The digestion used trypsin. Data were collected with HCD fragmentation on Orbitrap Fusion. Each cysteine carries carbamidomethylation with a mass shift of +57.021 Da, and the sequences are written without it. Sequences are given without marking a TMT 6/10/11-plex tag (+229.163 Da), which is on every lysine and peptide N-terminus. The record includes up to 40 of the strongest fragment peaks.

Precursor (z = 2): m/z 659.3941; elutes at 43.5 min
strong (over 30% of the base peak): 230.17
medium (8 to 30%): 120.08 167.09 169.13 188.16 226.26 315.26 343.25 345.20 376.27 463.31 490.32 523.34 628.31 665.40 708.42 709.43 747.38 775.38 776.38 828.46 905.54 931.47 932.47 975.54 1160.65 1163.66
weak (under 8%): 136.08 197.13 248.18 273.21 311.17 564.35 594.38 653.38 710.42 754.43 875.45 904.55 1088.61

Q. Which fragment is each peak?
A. {"y1 +K": 376.27, "y2 +S": 463.31, "y3 +T": 564.35, "y4 +T": 665.40, "y5 +Y": 828.46, "y6 +F": 975.54, "b1 +L": 343.25, "b2 +F": 490.32, "b3 +Y": 653.38, "b4 +T": 754.43, "a1": 315.26, "immonium F": 120.08, "immonium Y": 136.08, "tag ion": 230.17}

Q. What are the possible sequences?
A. LFYTTSK
Confidence: firm, 99%

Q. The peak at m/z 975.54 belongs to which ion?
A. The peak at m/z 975.54 is assigned to y6, which represents the last 6 residues (FYTTSK), charge 1+.